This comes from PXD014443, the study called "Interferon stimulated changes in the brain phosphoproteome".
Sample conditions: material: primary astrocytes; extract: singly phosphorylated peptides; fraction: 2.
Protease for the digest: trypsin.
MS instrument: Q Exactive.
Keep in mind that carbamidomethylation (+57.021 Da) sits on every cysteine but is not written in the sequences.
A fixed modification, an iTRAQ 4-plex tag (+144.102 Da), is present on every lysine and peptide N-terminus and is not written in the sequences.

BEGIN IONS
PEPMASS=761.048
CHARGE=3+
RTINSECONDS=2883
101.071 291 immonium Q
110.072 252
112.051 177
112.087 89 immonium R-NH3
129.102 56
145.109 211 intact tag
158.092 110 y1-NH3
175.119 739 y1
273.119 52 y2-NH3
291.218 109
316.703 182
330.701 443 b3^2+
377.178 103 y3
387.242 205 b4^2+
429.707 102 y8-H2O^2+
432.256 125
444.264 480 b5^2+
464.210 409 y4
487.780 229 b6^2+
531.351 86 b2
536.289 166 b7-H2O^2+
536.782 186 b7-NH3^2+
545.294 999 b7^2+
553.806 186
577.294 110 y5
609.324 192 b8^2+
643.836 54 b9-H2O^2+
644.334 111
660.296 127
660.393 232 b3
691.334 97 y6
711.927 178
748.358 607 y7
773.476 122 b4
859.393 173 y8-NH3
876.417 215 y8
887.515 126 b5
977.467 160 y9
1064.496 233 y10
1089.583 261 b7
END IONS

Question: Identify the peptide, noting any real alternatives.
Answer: NKEINSDQSTQGNISSDR, 0.99

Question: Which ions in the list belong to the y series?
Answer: y1, y3, y4, y5, y6, y7, y8, y9 and y10.

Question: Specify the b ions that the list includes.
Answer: b2, b3, b4, b5, b6, b7 and b8.

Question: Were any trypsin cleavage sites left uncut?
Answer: 1, namely after K2.

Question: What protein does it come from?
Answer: Sister chromatid cohesion protein PDS5 homolog A (Pds5a, Q6A026), residues 1217 to 1234.